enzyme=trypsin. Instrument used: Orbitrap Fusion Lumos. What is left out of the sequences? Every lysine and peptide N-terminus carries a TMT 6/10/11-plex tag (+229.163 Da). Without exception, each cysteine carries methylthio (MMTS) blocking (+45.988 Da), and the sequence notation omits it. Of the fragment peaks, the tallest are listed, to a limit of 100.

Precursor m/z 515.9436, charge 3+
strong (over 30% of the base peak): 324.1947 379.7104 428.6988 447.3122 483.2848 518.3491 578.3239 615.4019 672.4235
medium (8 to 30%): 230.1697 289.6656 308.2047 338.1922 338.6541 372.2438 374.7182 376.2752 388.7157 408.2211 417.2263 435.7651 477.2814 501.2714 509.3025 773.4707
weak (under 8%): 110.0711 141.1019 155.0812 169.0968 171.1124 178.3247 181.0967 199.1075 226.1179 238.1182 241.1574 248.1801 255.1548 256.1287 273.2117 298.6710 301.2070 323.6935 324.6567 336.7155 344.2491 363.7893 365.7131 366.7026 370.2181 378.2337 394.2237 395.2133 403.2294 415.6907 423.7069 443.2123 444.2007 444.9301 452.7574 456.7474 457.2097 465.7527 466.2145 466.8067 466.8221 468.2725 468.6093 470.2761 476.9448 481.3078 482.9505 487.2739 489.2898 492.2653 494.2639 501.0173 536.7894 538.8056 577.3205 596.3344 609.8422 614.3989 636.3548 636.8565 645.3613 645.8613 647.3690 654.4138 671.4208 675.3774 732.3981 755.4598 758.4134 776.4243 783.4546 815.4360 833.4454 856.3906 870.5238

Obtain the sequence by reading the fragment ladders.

A neutral mass of 1544.809 Da follows from the precursor at m/z 515.9436 with charge 3+.

y series, C-terminal residue first, counted from water plus a proton (19.018):
y1 376.2752: +357.2574 = K(+229.16)
y2 447.3122: +71.0370 = A
y3 518.3491: +71.0369 = A
y4 615.4019: +97.0528 = P
y5 672.4235: +57.0216 = G
y6 773.4707: +101.0472 = T
y7 870.5238: +97.0531 = P
Last y -> MH+ (whole peptide): 675.29 = a stretch of undetermined residues

Starting from a proton (1.007), the b series reads from the N-terminus:
b1 301.2070: +300.1997 = A with the terminal +229.16
b2 372.2438: +71.0368 = A
b3 509.3025: +137.0587 = H

Across the two ladders, b 509.3025 to the complement of y 870.5238: 167.00 = S(+79.97)

The peptide AAHS(ph)PTGPAAK is the match, with a theoretical mass of 1544.812 Da.

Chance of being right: 99%
Peak assignments: H immonium 110.0711, internal PA-CO 141.1019, internal GP 155.0812, internal PA 169.0968, internal PT-CO 171.1124, internal PT-H2O 181.0967, internal PT 199.1075, internal GPA 226.1179, tag ion 230.1697, internal PTG-H2O 238.1182, b3^2 255.1548, internal PTG 256.1287, a1 273.2117, b4-H3PO4^2 289.6656, b1 301.2070, y4^2 308.2047, y5^2 336.7155, b5-H3PO4^2 338.1922, b4^2 338.6541, a2 344.2491, b2 372.2438, y1 376.2752, y6-H2O^2 378.2337, b6-H3PO4^2 388.7157, b7-H3PO4^2 417.2263, b6-H2O^2 428.6988, y7^2 435.7651, y2 447.3122, b7-H2O^2 457.2097, b8-H3PO4^2 465.7527, b7^2 466.2145, y8-H3PO4^2 470.2761, a3 481.3078, precursor-H3PO4^3 483.2848, b9-H3PO4^2 501.2714, b3 509.3025, y3 518.3491, b10-H3PO4^2 536.7894, y9-H3PO4^2 538.8056, b4-H3PO4 578.3239, y4 615.4019, y5 672.4235, b5-H3PO4 675.3774, y6-H2O 755.4598, y6 773.4707, b6-H3PO4 776.4243, b7-H3PO4 833.4454, b6-H2O 856.3906, y7 870.5238